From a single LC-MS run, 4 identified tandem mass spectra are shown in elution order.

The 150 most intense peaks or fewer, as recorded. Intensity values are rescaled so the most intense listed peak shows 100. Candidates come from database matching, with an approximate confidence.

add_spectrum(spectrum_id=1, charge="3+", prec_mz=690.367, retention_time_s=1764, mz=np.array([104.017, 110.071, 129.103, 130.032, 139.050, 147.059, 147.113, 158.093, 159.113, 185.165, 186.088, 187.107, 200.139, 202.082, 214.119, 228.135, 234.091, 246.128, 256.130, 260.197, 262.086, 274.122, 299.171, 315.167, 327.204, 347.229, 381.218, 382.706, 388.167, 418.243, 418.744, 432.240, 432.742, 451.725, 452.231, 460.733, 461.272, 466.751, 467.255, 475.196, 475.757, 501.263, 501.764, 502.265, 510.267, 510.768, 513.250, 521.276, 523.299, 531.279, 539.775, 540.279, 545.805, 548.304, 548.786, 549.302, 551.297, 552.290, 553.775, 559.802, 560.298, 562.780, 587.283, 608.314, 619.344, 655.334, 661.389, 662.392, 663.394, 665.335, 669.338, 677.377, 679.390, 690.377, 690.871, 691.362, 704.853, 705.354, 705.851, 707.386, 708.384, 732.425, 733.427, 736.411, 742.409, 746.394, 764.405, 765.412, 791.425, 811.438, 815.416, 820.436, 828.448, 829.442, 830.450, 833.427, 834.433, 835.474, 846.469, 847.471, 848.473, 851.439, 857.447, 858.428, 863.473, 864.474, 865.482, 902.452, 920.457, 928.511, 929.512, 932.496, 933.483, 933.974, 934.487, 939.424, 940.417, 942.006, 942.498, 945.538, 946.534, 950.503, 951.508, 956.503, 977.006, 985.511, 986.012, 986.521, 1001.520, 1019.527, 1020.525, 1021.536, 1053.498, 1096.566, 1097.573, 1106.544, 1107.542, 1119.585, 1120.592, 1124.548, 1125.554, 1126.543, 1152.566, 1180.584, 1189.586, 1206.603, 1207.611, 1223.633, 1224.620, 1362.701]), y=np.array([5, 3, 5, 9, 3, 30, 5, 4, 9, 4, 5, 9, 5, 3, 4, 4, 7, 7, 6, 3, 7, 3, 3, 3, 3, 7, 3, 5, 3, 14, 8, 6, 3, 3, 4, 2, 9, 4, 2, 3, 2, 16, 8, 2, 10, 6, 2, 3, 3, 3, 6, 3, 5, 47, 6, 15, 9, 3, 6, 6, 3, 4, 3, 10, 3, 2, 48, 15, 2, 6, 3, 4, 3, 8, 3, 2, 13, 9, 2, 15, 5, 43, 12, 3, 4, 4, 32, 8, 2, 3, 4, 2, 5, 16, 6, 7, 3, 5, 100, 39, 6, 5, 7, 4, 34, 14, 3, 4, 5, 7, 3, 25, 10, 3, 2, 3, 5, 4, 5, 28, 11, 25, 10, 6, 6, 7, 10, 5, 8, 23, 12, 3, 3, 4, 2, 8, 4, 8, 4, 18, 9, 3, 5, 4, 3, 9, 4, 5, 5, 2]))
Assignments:
y1 147.113
y2 260.197
y3 347.229
y4 461.272
y5 548.304
y6 661.389
y7 732.425
y8 846.469
y9 945.538
y10 1119.585
y13 1362.701
y20²⁺ 985.511
b2 187.107
b6 551.297
b7 608.314
b8 707.386
b9 764.405
b9²⁺ 382.706
b10 863.473
b10²⁺ 432.240
b11 950.503
b11²⁺ 475.757
b12 1124.548
b12²⁺ 562.780
b14²⁺ 669.338
b15²⁺ 704.853
y1-H2O 129.103
y5-NH3 531.279
y8-NH3 829.442
y9-NH3 928.511
y11-NH3 1189.586
y19-NH3²⁺ 933.483
y20-NH3²⁺ 977.006
b9-H2O 746.394
b11-H2O 932.496
b11-H2O²⁺ 466.751
b12-H2O 1106.544
b12-H2O²⁺ 553.775
a2 159.113
a6 523.299
a8 679.390
a9 736.411
a10 835.474
int. NA-CO 158.093
int. NA 186.088
int. SN 202.082
int. VN 214.119
int. GGL 228.135
int. SC[+71.0371]-CO 234.091
int. C[+71.0371]V-CO 246.128
int. SC[+71.0371] 262.086
int. C[+71.0371]V 274.122
int. NAL 299.171
int. LSN 315.167
int. C[+71.0371]VN 388.167
int. SC[+71.0371]VN 475.196
immonium H 110.071
b10²⁺ iso1 432.742
b11-H2O²⁺ iso1 467.255
y6 iso1 662.392
y6 iso2 663.394
b15²⁺ iso1 705.354
b15²⁺ iso2 705.851
b8 iso1 708.384
y7 iso1 733.427
b9 iso1 765.412
y8-NH3 iso1 830.450
y8 iso1 847.471
y8 iso2 848.473
b10 iso1 864.474
b10 iso2 865.482
y9-NH3 iso1 929.512
y9 iso1 946.534
b11 iso1 951.508
y20²⁺ iso1 986.012
y20²⁺ iso2 986.521
b12-H2O iso1 1107.542
y10 iso1 1120.592
b12 iso1 1125.554
Best hit: VSGGLHGVGVSC[+71.0371]VNALSNSLK [90%]
Source protein: DNA gyrase subunit B (gyrB, F0RGC0); Position in protein: 115-135; Measured neutral mass: 2068.079 Da

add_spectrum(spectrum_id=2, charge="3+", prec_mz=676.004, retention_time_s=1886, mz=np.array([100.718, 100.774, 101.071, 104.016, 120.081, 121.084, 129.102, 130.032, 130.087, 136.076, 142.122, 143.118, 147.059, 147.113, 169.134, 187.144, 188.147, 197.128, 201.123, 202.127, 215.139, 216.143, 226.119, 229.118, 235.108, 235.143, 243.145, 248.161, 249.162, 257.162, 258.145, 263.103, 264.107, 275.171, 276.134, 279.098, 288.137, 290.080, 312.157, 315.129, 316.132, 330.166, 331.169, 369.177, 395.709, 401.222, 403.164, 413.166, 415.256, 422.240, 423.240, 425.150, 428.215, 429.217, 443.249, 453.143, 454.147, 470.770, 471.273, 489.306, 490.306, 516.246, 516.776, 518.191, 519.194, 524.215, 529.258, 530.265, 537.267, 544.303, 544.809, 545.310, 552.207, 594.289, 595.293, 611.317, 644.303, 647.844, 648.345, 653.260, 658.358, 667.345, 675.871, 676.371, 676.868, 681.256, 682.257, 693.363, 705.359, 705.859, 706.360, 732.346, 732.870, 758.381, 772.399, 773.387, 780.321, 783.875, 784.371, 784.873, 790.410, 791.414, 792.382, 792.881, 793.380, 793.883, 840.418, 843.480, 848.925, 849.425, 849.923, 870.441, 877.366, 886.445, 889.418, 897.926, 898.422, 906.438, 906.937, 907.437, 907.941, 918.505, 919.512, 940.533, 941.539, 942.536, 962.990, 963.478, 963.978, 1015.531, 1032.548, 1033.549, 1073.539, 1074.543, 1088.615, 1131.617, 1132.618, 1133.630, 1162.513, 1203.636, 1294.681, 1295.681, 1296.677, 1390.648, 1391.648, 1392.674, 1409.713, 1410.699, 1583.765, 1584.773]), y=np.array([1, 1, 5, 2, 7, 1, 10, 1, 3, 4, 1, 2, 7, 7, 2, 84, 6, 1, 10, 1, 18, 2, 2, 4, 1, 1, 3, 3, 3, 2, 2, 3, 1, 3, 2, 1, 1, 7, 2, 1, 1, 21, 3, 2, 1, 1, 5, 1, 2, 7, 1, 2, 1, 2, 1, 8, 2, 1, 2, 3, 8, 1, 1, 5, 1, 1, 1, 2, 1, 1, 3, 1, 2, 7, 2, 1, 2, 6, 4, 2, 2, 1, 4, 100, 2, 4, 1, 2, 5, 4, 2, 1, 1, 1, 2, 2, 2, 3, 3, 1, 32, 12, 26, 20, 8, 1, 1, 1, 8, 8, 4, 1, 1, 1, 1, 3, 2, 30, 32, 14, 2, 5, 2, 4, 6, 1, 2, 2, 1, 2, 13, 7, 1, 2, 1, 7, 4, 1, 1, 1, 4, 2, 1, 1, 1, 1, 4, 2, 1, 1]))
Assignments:
y1 147.113
y2 275.171
y3 422.240
y4 537.267
y5 594.289
y6 693.363
y7 790.410
y7²⁺ 395.709
y8 918.505
y9 1032.548
y9²⁺ 516.776
y10 1131.617
y11 1294.681
y11²⁺ 647.844
y12 1409.713
y12²⁺ 705.359
y13 1583.765
y13²⁺ 792.382
y14²⁺ 848.925
y15²⁺ 906.438
b2 215.139
b3 330.166
b4 443.249
y1-H2O 129.102
y1-NH3 130.087
y2-H2O 257.162
y2-NH3 258.145
y7-H2O 772.399
y7-NH3 773.387
y9-NH3 1015.531
y12-NH3 1392.674
y13-NH3²⁺ 783.875
y15-NH3²⁺ 897.926
b2-H2O 197.128
b3-H2O 312.157
a2 187.144
a4 415.256
int. LD-CO 201.123
int. LD 229.118
int. DF-CO 235.108
int. NK 243.145
int. DF 263.103
int. FQ 276.134
int. DY 279.098
int. IC[+71.0371] 288.137
int. C[+71.0371]D 290.080
int. PVGD 369.177
int. DIC[+71.0371] 403.164
int. C[+71.0371]DY 453.143
int. LDIC[+71.0371] 516.246
int. DIC[+71.0371]D 518.191
int. PVGDFQ 644.303
immonium Q 101.071
immonium F 120.081
immonium Y 136.076
immonium F iso1 121.084
a2 iso1 188.147
int. LD-CO iso1 202.127
b2 iso1 216.143
b3 iso1 331.169
y3 iso1 423.240
int. C[+71.0371]DY iso1 454.147
int. DIC[+71.0371]D iso1 519.194
y5 iso1 595.293
y11²⁺ iso1 648.345
y12²⁺ iso1 705.859
y12²⁺ iso2 706.360
y13-NH3²⁺ iso1 784.371
y13-NH3²⁺ iso2 784.873
y7 iso1 791.414
y13²⁺ iso1 792.881
y13²⁺ iso2 793.380
y13²⁺ iso3 793.883
y14²⁺ iso1 849.425
y14²⁺ iso2 849.923
y15-NH3²⁺ iso1 898.422
y15²⁺ iso1 906.937
y15²⁺ iso2 907.437
y15²⁺ iso3 907.941
y8 iso1 919.512
y9 iso1 1033.549
y10 iso1 1132.618
y10 iso2 1133.630
y11 iso1 1295.681
y11 iso2 1296.677
y13 iso1 1584.773
Best hit: TLDIC[+71.0371]DYVNKPVGDFQK [90%]
Source protein: Chromosome partitioning protein ParA (Celly_2706, F0RAG0); Position in protein: 256-272; Measured neutral mass: 2024.990 Da

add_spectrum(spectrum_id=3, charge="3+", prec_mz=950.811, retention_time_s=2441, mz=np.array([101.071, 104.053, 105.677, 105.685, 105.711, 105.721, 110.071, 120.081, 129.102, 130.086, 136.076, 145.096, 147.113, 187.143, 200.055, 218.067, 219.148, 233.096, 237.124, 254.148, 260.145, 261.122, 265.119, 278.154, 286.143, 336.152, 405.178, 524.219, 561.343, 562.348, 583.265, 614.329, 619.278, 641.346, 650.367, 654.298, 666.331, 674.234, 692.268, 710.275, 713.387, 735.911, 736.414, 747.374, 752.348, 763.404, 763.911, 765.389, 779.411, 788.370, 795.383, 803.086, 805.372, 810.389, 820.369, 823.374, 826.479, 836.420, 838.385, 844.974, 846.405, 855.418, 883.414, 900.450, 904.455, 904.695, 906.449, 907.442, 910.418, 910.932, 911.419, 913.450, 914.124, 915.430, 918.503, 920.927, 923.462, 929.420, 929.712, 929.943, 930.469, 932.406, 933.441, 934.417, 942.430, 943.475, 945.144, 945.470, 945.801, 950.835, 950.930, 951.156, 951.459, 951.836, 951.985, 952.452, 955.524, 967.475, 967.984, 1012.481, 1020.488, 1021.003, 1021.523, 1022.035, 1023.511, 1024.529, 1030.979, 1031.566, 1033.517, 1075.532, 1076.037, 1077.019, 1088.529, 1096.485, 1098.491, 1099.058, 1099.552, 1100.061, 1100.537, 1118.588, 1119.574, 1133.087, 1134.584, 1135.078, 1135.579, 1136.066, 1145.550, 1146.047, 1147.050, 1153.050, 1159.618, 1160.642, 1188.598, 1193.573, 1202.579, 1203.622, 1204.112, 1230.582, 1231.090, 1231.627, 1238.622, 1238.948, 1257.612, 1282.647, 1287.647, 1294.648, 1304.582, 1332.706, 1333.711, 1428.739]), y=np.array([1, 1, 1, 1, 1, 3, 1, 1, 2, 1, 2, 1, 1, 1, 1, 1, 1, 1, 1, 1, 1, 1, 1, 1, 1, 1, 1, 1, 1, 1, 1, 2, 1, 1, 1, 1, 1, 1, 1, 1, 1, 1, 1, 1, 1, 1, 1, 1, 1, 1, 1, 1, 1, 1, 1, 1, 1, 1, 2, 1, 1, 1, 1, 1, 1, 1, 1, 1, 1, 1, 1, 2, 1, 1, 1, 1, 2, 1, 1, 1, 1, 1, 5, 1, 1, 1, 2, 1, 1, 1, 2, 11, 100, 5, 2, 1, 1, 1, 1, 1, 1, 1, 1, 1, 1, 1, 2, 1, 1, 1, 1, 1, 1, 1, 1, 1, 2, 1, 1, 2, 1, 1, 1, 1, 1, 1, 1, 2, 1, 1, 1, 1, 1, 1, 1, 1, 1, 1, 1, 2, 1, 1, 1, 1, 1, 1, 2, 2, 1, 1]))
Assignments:
y1 147.113
y2 278.154
y5 561.343
y8 918.503
y9 1031.566
y10 1159.618
y14²⁺ 763.404
y19²⁺ 1021.003
y21²⁺ 1099.058
y22²⁺ 1134.584
b5 583.265
b6 654.298
b8 810.389
b10 1024.529
b17²⁺ 846.405
b18²⁺ 910.418
b20²⁺ 1023.511
b22²⁺ 1145.550
b24²⁺ 1230.582
y1-H2O 129.102
y1-NH3 130.086
y2-NH3 261.122
b23-NH3²⁺ 1193.573
a2 260.145
parent-NH3³⁺ 945.144
immonium Q 101.071
immonium M 104.053
immonium H 110.071
y5 iso1 562.348
y14²⁺ iso1 763.911
y21²⁺ iso1 1099.552
y21²⁺ iso2 1100.061
y22²⁺ iso1 1135.078
y22²⁺ iso2 1135.579
b22²⁺ iso1 1146.047
b24²⁺ iso1 1231.090
Best hit: IC[+71.0371]ASHAGVTLGEDGATHQILEDIGLMK [90%]
Source protein: 1-deoxy-D-xylulose-5-phosphate synthase (Celly_0399, F0RIA8); Position in protein: 108-134; Measured neutral mass: 2849.411 Da

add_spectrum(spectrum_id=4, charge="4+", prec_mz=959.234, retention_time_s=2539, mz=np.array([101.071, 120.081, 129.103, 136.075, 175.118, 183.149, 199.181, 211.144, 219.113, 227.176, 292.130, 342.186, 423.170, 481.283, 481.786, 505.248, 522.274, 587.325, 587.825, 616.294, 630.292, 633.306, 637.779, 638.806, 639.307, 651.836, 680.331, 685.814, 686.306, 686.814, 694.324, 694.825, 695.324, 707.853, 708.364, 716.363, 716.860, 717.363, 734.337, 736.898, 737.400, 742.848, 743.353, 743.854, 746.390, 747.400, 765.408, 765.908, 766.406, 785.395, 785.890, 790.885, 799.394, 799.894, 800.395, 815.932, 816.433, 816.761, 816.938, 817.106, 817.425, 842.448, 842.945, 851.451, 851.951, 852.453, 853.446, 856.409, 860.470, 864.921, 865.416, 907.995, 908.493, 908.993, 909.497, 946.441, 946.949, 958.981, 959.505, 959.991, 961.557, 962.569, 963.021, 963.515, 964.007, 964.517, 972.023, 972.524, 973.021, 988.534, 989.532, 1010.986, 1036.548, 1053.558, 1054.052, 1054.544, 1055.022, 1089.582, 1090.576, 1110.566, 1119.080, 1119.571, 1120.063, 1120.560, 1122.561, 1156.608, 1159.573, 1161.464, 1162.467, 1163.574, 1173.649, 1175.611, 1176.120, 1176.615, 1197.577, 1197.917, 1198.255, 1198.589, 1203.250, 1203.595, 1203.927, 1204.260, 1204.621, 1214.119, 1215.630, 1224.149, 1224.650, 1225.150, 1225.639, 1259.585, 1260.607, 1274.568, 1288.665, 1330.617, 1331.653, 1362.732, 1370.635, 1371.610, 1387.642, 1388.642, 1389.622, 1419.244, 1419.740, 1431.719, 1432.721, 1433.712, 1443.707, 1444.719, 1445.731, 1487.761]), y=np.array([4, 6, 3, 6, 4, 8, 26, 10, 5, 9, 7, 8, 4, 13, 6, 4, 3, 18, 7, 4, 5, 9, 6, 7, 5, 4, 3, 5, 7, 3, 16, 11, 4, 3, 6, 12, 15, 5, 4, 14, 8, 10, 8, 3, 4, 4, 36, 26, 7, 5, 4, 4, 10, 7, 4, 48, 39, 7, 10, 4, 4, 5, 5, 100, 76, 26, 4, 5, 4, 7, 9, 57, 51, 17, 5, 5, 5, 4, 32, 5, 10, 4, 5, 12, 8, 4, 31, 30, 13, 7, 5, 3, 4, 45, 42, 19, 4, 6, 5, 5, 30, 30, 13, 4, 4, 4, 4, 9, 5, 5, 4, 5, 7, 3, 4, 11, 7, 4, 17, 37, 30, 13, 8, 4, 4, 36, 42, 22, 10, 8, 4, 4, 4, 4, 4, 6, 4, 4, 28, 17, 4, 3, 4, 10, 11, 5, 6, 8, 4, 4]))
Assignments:
y1 175.118
y8 961.557
y8²⁺ 481.283
y10 1173.649
y10²⁺ 587.325
y11²⁺ 651.836
y13²⁺ 736.898
y14²⁺ 765.408
y15²⁺ 815.932
y16²⁺ 851.451
y17²⁺ 907.995
y18²⁺ 972.023
y19²⁺ 1053.558
y20²⁺ 1119.080
y20³⁺ 746.390
y21²⁺ 1175.611
y22²⁺ 1224.149
y31³⁺ 1203.250
b2 227.176
b10 1259.585
b10²⁺ 630.292
b11 1387.642
b11²⁺ 694.324
b12²⁺ 742.848
b13²⁺ 799.394
b14²⁺ 864.921
b15²⁺ 946.441
y10-NH3 1156.608
y16-H2O²⁺ 842.448
y18-H2O²⁺ 963.021
y18-NH3²⁺ 963.515
y20-NH3²⁺ 1110.566
y22-NH3²⁺ 1215.630
b6-H2O 680.331
b11-NH3 1370.635
b11-NH3²⁺ 685.814
b12-NH3²⁺ 734.337
b13-NH3²⁺ 790.885
b14-NH3²⁺ 856.409
a2 199.181
int. PL-CO 183.149
int. PL 211.144
int. YQ 292.130
int. PLM 342.186
int. MYQ 423.170
int. PLMY 505.248
int. PLMYQ 633.306
immonium Q 101.071
immonium F 120.081
immonium Y 136.075
y8²⁺ iso1 481.786
y10²⁺ iso1 587.825
b11²⁺ iso1 694.825
b11²⁺ iso2 695.324
y13²⁺ iso1 737.400
b12²⁺ iso1 743.353
b12²⁺ iso2 743.854
y14²⁺ iso1 765.908
y14²⁺ iso2 766.406
b13²⁺ iso1 799.894
b13²⁺ iso2 800.395
y15²⁺ iso1 816.433
y15²⁺ iso2 816.938
y16-H2O²⁺ iso1 842.945
y16²⁺ iso1 851.951
y16²⁺ iso2 852.453
b14²⁺ iso1 865.416
y17²⁺ iso1 908.493
y17²⁺ iso2 908.993
y17²⁺ iso3 909.497
b15²⁺ iso1 946.949
y8 iso1 962.569
y18²⁺ iso1 972.524
y18²⁺ iso2 973.021
y19²⁺ iso1 1054.052
y19²⁺ iso2 1054.544
y21²⁺ iso1 1176.120
y21²⁺ iso2 1176.615
y31³⁺ iso1 1203.595
y31³⁺ iso2 1203.927
y31³⁺ iso3 1204.260
y22²⁺ iso1 1224.650
y22²⁺ iso2 1225.150
b11 iso1 1388.642
Best hit: LIDQNNYHNFQPLMYQIATGGLEPDSIAYPVRR [99%]
Chemical formula: C172H261N47O51S; Bond coverage: 16 of 32; Source protein: NADH:ubiquinone reductase (non-electrogenic) (Celly_2838, F0RBK5); Position in protein: 32-64; Measured neutral mass: 3832.907 Da; Order not shown by the fragments: D3-F10, G21-L22, P24-D25, S26-R32
Probably co-isolated: FATETFNYDKLLPMNTGAEAVETALK (3+), giving b2 219.113, y8 860.470, y10 988.534, y11 1089.582, y14 1431.719

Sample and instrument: Organisms in this study: Cellulophaga lytica and Pseudosulfitobacter pseudonitzschiae. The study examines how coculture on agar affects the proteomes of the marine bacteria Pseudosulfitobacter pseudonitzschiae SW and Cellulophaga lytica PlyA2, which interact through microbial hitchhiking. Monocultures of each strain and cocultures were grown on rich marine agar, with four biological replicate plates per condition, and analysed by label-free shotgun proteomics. Recorded for this sample: material: cells from agar colonies; medium: RMAR agar (1.2% agar). Protease used: trypsin. The instrument was Orbitrap Exploris 480, and the fragmentation method was HCD.